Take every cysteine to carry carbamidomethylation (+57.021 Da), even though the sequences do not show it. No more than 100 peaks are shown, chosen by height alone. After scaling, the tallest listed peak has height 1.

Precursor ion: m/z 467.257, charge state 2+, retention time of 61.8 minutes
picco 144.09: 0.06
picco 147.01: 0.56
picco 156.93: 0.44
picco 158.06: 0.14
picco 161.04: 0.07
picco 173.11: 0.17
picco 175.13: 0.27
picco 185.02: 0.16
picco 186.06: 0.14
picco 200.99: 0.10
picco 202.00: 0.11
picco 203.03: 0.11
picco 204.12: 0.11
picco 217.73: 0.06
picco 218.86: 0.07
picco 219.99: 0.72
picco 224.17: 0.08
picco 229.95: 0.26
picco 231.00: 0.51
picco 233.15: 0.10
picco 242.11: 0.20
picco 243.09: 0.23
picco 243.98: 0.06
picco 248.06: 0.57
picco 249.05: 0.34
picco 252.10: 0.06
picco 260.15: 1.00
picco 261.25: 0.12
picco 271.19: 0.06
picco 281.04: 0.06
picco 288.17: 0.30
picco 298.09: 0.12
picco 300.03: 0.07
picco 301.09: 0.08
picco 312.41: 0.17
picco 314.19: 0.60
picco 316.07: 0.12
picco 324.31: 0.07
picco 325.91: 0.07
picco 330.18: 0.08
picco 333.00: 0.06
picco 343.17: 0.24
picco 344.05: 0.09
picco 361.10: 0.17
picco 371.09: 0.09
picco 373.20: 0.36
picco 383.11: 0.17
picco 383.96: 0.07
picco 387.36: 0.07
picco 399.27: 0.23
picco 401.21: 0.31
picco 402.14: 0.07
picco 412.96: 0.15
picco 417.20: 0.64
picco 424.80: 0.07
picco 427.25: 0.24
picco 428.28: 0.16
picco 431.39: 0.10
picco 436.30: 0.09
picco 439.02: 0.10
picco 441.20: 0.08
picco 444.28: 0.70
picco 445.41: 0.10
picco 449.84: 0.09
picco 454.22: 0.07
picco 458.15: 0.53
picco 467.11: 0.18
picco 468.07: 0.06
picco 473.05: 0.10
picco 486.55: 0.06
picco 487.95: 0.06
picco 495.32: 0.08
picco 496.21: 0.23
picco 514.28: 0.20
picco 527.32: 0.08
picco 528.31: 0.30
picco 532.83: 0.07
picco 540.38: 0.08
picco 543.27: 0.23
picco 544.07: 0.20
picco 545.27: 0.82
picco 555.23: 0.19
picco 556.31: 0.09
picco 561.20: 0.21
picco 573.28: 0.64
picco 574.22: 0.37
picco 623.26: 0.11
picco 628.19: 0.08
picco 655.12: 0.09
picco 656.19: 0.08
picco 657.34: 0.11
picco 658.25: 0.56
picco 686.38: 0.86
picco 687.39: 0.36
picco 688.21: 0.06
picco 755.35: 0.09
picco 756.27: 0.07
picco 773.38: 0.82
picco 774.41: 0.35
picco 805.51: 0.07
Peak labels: 147.01 -> y1 +K, 260.15 -> y2 +L, 373.20 -> y3 +L, 444.28 -> y4 +A, 573.28 -> y5 +E, 686.38 -> y6 +I, 773.38 -> y7 +S, 387.36 -> y7++, 248.06 -> b2 +CS, 361.10 -> b3 +I, 561.20 -> b5 +EA, 242.11 -> y2-H2O, 243.09 -> y2-NH3, 427.25 -> y4-NH3, 229.95 -> b2-H2O, 343.17 -> b3-H2O, 219.99 -> a2, 333.00 -> a3, 458.15 -> precursor-H2O++, 445.41 -> y4 isotope, 687.39 -> y6 isotope, 774.41 -> y7 isotope
Plausible peptides:
#1 CSIEALLK 99%
Elemental formula: C40H72N10O13S
Share of listed intensity explained: 43%
Bonds covered: 7 of 7
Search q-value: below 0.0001
Protein: B3/4 domain protein (HMPREF0389_00914, D6GQD9)
Position in protein: 81-88
Protein's organism: Filifactor alocis

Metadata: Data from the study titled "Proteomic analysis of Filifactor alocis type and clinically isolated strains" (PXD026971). Derived from Filifactor alocis. Sample details: material: cells; medium: fastidious anaerobe agar; time: 3 days; extract: tryptic digest (PreOmics iST). The proteins had been digested by trypsin. Tandem mass spectra were obtained on Orbitrap Fusion by means of HCD fragmentation. MS2 resolution: low (0.5 m/z tolerance).